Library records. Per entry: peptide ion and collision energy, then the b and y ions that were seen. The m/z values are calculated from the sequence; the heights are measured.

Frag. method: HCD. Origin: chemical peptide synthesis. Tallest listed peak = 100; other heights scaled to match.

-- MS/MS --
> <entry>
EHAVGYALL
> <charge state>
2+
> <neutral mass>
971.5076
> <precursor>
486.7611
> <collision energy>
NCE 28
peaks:
132.102,40 y1 | 245.186,20 y2 | 267.109,6 b2 | 329.153,1 b6++
338.146,10 b3 | 364.672,4 b7++ | 437.214,9 b4 | 494.236,5 b5
657.299,27 b6 | 728.336,100 b7 | 841.420,25 b8

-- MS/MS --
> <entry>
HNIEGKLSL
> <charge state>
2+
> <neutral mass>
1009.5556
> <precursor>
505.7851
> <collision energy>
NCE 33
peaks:
110.071,100 immonium H | 132.102,10 y1 | 219.134,41 y2 | 252.109,56 b2
332.218,3 y3 | 340.180,3 b6++ | 365.193,19 b3 | 396.722,22 b7++
440.238,17 b8++ | 460.313,3 y4 | 494.236,18 b4 | 517.334,8 y5
551.257,14 b5 | 646.377,6 y6 | 679.352,18 b6 | 759.461,5 y7
792.436,4 b7 | 873.504,6 y8

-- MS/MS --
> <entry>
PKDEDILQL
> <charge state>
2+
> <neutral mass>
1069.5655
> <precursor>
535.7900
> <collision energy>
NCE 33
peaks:
132.102,18 y1 | 226.155,10 b2 | 260.160,17 y2 | 293.129,4 b5++
341.182,6 b3 | 349.671,9 b6++ | 373.245,3 y3 | 406.213,3 b7++
470.225,7 b4 | 585.251,29 b5 | 698.336,100 b6 | 811.420,48 b7
939.478,11 b8

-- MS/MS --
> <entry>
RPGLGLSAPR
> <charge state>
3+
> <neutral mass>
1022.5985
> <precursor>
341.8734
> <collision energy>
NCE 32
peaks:
136.589,3 y2++ | 175.119,25 y1 | 241.148,2 b5++ | 254.161,7 b2
272.172,39 y2 | 311.183,34 b3 | 343.209,16 y3 | 424.267,13 b4
430.241,100 y4 | 481.288,86 b5 | 543.325,5 y5 | 594.372,6 b6
600.346,7 y6 | 681.404,1 b7

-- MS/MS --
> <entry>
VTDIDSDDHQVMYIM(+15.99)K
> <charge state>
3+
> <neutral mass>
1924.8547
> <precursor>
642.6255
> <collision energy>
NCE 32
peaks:
147.113,35 y1 | 201.123,100 b2 | 294.148,77 y2 | 316.150,28 b3
407.232,21 y3 | 429.234,6 b4 | 533.265,10 y8++ | 570.296,22 y4
590.778,9 y9++ | 648.292,5 y10++ | 691.808,26 y11++ | 701.336,18 y5
749.321,46 y12++ | 800.404,16 y6 | 805.863,31 y13++ | 863.377,53 y14++
913.900,43 y15++ | 928.463,7 y7 | 1065.522,7 y8 | 1126.465,8 b10
1382.608,3 y11

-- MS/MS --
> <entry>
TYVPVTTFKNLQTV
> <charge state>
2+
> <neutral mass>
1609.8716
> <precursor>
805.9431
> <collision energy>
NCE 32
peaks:
118.086,2 y1 | 219.134,15 y2 | 265.118,100 b2 | 347.193,2 y3
364.187,8 b3 | 461.239,2 b4 | 624.353,4 y11++ | 702.414,6 y6
849.483,4 y7 | 950.531,4 y8 | 1051.578,10 y9 | 1150.647,2 y10
1247.699,17 y11